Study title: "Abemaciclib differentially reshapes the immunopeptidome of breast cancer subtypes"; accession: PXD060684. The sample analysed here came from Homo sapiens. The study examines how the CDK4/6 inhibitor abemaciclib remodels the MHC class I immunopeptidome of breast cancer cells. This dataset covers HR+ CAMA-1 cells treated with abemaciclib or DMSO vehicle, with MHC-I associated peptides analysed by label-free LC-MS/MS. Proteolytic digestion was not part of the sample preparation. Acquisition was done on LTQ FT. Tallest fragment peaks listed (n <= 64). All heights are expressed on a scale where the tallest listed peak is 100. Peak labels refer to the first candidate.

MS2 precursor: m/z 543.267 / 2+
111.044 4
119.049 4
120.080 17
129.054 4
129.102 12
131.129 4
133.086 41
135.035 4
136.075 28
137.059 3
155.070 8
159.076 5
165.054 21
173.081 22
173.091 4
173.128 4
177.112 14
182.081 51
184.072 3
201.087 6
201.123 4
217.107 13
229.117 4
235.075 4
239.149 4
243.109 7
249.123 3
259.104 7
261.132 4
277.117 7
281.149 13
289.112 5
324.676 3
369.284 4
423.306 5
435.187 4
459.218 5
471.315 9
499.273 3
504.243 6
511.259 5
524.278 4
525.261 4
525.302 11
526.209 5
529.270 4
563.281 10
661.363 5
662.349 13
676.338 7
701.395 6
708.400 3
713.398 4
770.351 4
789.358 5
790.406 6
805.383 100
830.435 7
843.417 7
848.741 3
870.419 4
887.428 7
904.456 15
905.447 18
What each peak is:
182.081: y1 +Y
281.149: y2 +V
843.417: y7
243.109: b2 +NQ
529.270: b5 +KSA
676.338: b6 +F
805.383: b7 +E
904.456: b8 +V
511.259: b5-H2O
887.428: b8-NH3
159.076: internal-SA
201.123: internal-EV-CO
229.117: internal-EV
249.123: internal-FE-CO
277.117: internal-FE
435.187: internal-SAFE
120.080: immonium F
136.075: immonium Y
Top hit: NQKSAFEVY (high)
Chemical formula: C49H72N12O16; Calculated monoisotopic mass: 1084.5189 Da; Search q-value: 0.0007; Protein: Inhibitor of Bruton tyrosine kinase (IBTK, Q9P2D0); Order taken from the database: N1-Q2, K3-A5